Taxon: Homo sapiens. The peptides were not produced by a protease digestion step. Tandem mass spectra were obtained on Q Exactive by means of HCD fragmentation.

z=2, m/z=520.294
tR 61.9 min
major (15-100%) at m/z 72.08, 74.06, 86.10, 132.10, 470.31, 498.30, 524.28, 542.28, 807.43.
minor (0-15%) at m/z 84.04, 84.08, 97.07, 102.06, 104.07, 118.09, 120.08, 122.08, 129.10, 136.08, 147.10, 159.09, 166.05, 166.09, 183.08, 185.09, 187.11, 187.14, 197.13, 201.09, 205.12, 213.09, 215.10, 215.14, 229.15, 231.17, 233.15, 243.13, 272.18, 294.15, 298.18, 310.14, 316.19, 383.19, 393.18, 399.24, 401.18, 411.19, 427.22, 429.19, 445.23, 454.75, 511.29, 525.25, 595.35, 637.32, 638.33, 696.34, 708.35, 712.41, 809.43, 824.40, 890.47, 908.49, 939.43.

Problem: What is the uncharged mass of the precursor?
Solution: It comes to 1038.573 Da, via (m/z − 1.00728) × 2.

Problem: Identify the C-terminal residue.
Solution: L/I, leucine or isoleucine.

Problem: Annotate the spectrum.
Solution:
imm(V): 72.08
imm(T): 74.06
imm(E-H2O): 84.04
imm(L/I): 86.10
imm(E): 102.06
y1: 132.10
internal-PD-CO: 185.09
internal-VP: 197.13
internal-PD: 213.09
y2-H2O: 215.14
y2: 233.15
internal-EL: 243.13
b5²⁺: 298.18
internal-PPD: 310.14
b3: 399.24
internal-PPDT: 411.19
y4-H2O: 427.22
y4: 445.23
b8²⁺: 454.75
a4: 470.31
b4: 498.30
parent-H2O²⁺: 511.29
y5-H2O: 524.28
y5: 542.28
b5: 595.35
b7: 807.43
b8-H2O: 890.47
b8: 908.49

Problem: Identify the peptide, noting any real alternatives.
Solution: RELVPPDTL (99%)

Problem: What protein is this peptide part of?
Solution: Rho guanine nucleotide exchange factor 1 (ARHGEF1, Q92888), residues 399 to 407.

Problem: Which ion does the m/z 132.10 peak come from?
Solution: The peak at m/z 132.10 is the ion y1, which here means the last residue (L), charge 1+.